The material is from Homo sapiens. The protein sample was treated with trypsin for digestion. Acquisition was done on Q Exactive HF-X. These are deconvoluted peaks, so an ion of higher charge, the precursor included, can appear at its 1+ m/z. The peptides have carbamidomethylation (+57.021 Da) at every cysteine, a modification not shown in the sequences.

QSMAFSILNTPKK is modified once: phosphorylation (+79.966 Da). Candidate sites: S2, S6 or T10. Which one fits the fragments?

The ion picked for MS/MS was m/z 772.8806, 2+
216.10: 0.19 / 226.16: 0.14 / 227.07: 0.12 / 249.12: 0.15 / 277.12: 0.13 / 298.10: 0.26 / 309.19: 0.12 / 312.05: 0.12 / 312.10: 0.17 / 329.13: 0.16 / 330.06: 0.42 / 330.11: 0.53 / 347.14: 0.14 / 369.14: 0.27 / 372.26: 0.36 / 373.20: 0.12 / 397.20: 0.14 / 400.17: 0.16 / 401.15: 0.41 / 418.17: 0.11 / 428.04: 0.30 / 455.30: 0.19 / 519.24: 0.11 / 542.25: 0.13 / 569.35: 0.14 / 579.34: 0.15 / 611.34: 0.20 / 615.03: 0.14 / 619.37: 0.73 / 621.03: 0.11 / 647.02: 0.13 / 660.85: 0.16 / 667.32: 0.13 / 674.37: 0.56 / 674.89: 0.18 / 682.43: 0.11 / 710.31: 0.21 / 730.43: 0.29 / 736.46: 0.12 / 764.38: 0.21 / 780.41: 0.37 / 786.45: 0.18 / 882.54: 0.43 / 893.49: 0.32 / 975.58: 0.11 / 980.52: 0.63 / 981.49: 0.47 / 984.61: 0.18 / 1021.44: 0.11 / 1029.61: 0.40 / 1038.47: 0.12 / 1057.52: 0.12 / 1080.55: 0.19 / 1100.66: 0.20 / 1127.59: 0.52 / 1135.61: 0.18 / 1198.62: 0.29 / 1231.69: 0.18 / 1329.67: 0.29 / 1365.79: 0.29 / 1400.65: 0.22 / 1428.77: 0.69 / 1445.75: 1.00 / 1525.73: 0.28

The modification is on T10: QSMAFSILNT[+79.9663]PKK. A modification at T10 accounts for y5 at 667.32, y6 at 780.41 and y7 at 893.49, whereas one at S6 does not. The observation of y6 at 780.41, y8 at 980.52 and y9 at 1127.59 is consistent with T10 and inconsistent with S2.

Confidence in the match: confident, 99%
Peak annotations: 372.26 = y3, 667.32 = y5, 780.41 = y6, 893.49 = y7, 980.52 = y8, 1127.59 = y9, 1198.62 = y10, 1329.67 = y11, 216.10 = b2, 347.14 = b3, 418.17 = b4, 455.30 = y4-H3PO4, 682.43 = y6-H3PO4, 882.54 = y8-H3PO4, 1029.61 = y9-H3PO4, 1100.66 = y10-H3PO4, 1231.69 = y11-H3PO4, 329.13 = b3-H2O, 330.11 = b3-NH3, 400.17 = b4-H2O, 401.15 = b4-NH3